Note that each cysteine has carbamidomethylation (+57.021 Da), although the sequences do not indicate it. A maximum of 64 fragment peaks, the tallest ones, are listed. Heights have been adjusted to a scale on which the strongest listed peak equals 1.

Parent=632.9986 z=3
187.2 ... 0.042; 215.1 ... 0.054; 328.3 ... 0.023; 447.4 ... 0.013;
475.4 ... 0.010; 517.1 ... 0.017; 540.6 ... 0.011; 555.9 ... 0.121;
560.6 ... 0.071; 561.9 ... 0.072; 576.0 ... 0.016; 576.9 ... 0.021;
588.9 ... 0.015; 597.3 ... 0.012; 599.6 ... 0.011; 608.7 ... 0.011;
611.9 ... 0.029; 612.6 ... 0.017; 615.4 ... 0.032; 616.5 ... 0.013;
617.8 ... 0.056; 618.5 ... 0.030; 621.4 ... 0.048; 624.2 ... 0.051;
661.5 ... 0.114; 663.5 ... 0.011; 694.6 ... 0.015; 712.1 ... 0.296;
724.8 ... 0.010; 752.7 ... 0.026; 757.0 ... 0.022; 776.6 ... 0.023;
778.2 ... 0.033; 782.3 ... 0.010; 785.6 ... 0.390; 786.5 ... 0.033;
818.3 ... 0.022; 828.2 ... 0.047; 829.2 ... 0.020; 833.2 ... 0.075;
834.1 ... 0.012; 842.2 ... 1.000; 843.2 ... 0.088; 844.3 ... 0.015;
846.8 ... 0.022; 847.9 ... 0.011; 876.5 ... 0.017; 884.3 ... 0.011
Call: TILFTSDSRPNLSGNFK
Probability: 0.99
Modified residues: none
Calculated monoisotopic mass: 1895.9741 Da
Intensity explained: 70%
Cleavages seen: 6 of 16
Fragment ions: 187.2 [a2]; 215.1 [b2]; 328.3 [b3]; 555.9 [y15-18^3 or y15-17^3]; 560.6 [y10^2]; 617.8 [y11^2]; 661.5 [y12^2]; 712.1 [y13^2]; 778.2 [b7]; 785.6 [y14^2]; 842.2 [y15^2]

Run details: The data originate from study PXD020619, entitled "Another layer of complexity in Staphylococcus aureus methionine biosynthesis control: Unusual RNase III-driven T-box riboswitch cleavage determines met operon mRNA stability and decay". The sample was obtained from Staphylococcus aureus subsp. aureus str. Newman. The sample: strain: Newman; material: cells; medium: chemically defined medium without methionine; treatment: methionine addition after methionine deprivation; dose: 10 mM methionine; time: 60 min after methionine addition; method: Orbitrap Elite, label-free. The sample was digested using trypsin. Fragmentation | CID. Expect fragment mass errors of up to 0.5 m/z.